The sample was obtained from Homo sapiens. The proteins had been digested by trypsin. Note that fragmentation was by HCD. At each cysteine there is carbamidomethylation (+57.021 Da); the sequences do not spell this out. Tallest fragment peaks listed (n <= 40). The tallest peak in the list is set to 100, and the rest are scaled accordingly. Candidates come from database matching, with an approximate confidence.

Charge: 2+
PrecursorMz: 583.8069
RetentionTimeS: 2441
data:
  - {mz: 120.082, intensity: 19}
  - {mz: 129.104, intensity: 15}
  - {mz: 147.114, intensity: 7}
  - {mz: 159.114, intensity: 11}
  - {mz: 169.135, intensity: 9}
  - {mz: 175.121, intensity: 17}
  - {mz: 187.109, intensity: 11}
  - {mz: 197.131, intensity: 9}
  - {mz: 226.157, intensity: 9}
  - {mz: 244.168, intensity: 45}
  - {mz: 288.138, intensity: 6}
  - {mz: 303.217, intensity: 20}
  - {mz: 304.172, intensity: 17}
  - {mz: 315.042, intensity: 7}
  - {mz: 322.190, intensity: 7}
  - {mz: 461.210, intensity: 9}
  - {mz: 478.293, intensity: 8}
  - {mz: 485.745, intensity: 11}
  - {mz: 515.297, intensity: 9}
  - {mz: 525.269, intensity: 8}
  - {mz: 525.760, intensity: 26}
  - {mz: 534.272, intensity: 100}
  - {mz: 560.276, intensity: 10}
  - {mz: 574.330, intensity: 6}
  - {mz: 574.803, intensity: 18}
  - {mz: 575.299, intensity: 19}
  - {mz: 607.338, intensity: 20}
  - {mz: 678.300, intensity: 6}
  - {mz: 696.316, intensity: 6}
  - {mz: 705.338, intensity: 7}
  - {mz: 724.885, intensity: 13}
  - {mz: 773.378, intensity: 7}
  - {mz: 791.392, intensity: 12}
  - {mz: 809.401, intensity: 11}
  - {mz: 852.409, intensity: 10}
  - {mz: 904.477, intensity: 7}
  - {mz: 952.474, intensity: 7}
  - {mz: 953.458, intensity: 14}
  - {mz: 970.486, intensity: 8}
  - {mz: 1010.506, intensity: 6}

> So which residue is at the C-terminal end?
Arginine, symbol R.

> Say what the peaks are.
175.121 is y1 +R, 322.190 is y2 +F, 478.293 is y3 +R, 607.338 is y4 +E, 304.172 is y4++, 970.486 is y7 +TFD, 485.745 is y7++, 534.272 is y8++ +P, 197.131 is b2 +VP, 560.276 is b5 +TFD, 705.338 is y5-NH3, 852.409 is y6-NH3, 952.474 is y7-H2O, 953.458 is y7-NH3, 525.269 is y8-H2O++, 525.760 is y8-NH3++, 169.135 is a2, 574.803 is parent-H2O++, 575.299 is parent-NH3++, 461.210 is internal PTFD, 120.082 is immonium F

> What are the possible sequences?
VPTFDERFR
ID confidence: 0.99

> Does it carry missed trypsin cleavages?
Yes, 1: after R7.

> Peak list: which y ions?
y1, y2, y3, y4, y7 and y8.

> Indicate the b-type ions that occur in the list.
b2 and b5.